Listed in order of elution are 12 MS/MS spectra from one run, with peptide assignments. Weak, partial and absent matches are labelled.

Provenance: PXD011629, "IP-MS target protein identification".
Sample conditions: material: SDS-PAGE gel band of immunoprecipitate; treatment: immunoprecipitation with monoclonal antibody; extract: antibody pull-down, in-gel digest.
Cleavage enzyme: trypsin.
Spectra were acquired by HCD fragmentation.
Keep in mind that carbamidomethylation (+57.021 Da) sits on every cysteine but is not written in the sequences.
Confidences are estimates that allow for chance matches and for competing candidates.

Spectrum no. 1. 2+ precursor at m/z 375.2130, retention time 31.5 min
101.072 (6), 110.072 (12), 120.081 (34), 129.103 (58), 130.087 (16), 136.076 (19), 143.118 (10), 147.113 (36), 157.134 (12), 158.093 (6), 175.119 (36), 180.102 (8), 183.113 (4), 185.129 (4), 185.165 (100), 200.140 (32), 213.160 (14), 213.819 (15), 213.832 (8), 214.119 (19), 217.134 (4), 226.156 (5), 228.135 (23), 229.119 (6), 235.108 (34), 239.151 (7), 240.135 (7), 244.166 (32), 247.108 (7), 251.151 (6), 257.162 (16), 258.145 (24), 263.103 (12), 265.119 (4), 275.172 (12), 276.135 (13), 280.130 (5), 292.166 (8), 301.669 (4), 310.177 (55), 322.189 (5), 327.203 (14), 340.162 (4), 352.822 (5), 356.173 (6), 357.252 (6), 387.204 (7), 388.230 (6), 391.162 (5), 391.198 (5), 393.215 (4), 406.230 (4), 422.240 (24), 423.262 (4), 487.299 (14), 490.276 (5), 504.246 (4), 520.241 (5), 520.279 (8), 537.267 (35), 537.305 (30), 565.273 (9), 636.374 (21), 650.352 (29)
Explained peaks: no assignments
Possible identities: not identified

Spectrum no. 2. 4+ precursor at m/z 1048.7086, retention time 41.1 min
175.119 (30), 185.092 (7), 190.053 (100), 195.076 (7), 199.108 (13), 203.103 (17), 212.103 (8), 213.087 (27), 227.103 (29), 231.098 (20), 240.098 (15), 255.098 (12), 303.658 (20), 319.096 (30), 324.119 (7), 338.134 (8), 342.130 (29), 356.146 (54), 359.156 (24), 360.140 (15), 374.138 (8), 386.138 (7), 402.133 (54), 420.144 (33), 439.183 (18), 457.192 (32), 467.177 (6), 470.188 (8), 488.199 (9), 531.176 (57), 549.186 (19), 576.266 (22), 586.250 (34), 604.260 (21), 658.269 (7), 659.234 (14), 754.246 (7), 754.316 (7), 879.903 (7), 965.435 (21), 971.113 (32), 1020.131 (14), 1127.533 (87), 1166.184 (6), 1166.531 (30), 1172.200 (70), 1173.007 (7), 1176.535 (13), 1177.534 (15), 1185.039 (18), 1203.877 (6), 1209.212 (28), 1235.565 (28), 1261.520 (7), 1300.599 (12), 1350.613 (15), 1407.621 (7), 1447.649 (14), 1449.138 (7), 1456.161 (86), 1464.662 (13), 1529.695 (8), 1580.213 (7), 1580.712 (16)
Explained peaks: no assignments
Possible identities: no confident match

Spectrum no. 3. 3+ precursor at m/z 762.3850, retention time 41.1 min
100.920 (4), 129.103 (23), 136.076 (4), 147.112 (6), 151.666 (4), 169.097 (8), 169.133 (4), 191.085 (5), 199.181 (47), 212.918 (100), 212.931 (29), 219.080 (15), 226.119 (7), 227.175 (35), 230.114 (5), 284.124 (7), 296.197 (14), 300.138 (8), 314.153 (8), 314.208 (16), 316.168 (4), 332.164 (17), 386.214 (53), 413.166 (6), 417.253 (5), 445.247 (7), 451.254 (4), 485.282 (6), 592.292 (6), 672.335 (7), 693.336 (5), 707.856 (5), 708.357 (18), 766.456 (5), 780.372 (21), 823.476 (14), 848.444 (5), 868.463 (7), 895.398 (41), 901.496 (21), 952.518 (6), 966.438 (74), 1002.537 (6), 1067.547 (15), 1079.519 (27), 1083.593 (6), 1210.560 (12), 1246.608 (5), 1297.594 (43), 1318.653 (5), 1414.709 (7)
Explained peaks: no assignments
Possible identities: no confident match

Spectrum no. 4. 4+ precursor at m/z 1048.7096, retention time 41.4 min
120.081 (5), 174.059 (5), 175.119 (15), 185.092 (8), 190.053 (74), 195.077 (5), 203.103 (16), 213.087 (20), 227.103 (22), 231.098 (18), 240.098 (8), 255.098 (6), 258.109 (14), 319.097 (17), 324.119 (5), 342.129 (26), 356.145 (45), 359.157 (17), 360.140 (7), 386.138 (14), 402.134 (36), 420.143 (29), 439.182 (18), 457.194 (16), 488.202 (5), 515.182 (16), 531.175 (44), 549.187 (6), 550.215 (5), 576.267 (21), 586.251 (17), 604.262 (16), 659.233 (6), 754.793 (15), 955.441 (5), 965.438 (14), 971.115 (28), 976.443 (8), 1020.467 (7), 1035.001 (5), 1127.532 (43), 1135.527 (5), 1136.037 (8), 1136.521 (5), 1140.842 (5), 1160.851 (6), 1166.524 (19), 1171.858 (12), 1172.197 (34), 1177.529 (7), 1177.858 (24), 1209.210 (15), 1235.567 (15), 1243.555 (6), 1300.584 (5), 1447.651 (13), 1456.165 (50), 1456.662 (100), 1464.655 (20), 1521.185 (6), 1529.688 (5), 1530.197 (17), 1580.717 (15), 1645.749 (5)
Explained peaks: no assignments
Possible identities: unknown

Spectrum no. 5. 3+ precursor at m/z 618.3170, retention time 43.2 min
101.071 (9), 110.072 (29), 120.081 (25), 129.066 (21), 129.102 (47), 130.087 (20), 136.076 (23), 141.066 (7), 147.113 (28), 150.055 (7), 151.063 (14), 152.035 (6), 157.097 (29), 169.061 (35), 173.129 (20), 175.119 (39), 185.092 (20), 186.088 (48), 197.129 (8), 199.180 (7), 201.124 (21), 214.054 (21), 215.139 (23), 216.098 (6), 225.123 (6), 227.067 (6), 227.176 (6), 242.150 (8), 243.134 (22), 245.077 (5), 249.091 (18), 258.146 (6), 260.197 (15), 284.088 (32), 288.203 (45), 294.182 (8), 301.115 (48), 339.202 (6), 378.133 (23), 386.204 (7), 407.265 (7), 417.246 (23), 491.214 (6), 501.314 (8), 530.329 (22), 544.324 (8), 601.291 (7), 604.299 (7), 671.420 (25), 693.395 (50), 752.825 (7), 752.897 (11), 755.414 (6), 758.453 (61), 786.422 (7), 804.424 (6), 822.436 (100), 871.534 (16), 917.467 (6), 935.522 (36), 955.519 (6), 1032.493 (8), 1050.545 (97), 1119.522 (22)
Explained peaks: no assignments
Possible identities: unknown
Seems to contain ions of: TM[+15.9949]ELLQSDMNQHFLK (3+), giving y1 147.113, b2 249.091, y2 260.197, b3 378.133, y3 407.265, b4 491.214, y4 544.324, b5 604.299, y6 786.422, y7 917.467, y8 1032.493, y9 1119.522

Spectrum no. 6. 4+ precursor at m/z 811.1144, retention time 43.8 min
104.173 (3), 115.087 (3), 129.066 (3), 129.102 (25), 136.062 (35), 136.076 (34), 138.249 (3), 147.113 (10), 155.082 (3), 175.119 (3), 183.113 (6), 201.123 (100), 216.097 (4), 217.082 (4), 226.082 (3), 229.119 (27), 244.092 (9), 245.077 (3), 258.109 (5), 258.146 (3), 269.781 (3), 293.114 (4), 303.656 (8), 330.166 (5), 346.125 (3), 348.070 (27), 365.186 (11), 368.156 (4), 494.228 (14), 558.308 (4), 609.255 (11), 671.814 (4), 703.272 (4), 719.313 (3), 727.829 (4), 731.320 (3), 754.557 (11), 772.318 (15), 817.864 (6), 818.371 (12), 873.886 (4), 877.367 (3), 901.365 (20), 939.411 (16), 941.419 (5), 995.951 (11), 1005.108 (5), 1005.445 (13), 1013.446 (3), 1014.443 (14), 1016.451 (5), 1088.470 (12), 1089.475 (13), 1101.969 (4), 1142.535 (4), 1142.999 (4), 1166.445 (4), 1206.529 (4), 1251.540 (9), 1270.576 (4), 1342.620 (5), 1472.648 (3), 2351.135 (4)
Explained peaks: no assignments
Possible identities: no confident match

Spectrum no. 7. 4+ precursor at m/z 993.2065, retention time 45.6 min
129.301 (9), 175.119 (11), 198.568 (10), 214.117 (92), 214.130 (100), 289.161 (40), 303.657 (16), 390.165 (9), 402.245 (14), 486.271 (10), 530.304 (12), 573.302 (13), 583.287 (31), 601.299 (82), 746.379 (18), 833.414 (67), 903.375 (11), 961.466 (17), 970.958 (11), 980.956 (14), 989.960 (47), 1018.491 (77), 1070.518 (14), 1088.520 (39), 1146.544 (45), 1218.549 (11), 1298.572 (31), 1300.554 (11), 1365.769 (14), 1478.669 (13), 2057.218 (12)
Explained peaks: no assignments
Possible identities: unknown

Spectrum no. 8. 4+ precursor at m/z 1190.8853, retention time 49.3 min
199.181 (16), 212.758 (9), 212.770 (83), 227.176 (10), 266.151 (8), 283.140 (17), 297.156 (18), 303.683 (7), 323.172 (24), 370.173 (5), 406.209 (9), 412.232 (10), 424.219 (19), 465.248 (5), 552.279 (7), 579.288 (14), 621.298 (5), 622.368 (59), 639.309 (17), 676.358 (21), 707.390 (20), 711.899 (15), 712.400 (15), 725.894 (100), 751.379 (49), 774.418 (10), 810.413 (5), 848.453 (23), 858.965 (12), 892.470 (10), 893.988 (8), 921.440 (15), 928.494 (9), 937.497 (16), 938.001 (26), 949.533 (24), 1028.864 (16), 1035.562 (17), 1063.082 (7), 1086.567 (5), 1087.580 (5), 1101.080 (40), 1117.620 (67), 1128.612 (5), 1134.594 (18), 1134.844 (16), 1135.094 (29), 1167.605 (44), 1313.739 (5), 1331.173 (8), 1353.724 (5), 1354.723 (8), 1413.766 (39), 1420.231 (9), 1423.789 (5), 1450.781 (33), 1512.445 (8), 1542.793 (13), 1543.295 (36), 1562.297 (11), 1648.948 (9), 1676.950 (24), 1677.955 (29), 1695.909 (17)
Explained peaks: no assignments
Possible identities: unassigned

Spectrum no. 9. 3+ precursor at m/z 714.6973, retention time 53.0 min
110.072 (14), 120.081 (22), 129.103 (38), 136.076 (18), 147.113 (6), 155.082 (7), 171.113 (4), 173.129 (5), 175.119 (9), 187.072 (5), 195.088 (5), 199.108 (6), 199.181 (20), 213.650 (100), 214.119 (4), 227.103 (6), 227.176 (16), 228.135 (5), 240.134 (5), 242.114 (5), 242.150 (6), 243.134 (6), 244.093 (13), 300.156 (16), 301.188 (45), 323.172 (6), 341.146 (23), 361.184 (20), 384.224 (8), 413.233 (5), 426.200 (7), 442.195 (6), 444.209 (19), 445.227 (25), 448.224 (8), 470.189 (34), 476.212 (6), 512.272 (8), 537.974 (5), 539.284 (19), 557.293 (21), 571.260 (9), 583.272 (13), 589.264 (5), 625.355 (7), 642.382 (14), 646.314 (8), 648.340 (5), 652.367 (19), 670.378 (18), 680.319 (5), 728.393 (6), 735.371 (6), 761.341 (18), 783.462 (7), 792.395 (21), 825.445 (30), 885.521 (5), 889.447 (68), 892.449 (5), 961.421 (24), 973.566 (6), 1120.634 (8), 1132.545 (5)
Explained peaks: no assignments
Possible identities: not identified

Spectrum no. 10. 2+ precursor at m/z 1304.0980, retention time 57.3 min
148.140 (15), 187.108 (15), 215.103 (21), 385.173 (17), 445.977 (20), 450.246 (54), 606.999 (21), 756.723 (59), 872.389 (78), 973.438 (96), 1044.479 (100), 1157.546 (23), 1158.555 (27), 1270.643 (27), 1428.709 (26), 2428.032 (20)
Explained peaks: no assignments
Possible identities: none found

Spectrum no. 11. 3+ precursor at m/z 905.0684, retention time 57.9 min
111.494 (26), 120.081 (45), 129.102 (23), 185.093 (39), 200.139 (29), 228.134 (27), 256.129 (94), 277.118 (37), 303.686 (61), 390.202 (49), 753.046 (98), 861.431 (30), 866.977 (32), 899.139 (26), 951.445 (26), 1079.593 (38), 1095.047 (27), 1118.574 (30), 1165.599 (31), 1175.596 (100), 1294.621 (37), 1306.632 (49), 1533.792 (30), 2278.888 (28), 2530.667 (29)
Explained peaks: no assignments
Possible identities: unidentified

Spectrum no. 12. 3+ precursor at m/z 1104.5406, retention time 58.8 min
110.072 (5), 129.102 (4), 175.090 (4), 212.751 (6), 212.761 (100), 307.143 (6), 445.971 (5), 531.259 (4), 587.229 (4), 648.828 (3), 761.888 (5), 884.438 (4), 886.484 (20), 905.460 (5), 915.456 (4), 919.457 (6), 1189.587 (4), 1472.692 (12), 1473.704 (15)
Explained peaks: no assignments
Possible identities: unassigned